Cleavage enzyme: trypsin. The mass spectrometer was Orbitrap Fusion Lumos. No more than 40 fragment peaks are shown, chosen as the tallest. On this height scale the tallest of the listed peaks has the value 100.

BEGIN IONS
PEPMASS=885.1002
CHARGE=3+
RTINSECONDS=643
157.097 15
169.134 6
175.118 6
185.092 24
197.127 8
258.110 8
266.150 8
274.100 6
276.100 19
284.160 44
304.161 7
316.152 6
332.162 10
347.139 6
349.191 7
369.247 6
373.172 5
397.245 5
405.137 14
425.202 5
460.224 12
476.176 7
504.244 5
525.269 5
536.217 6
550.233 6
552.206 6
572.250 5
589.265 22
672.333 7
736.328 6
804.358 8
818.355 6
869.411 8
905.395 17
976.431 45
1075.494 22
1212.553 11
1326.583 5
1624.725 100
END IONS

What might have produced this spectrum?
1. SPVIGSEVFLPNSNHVASGAGEAEER [99%]

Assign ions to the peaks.
* 1624.725 = y16
* 976.431 = y10
* 284.160 = b3
* 185.092 = b2
* 1075.494 = y11
* 905.395 = y9
* 157.097 = a2
* 1212.553 = y12
* 258.110 = internal AGE
* 266.150 = b3-H2O
* 197.127 = internal PV
* 804.358 = y16-NH3++
* 869.411 = y17++
* 304.161 = y2
* 818.355 = y8
* 316.152 = internal SEV
* 175.118 = y1
* 369.247 = a4
* 274.100 = internal GSE
* 550.233 = internal PNSNH
* 169.134 = internal PV-CO
* 1326.583 = y13
* 397.245 = b4
* 504.244 = y4
* 373.172 = internal GSEV

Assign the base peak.
Ion: y16. m/z: 1624.725. Corresponds to the last 16 residues (PNSNHVASGAGEAEER), charge 1+.

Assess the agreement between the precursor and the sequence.
The calculated value is m/z 885.0999, and the resulting error is +0.3 ppm.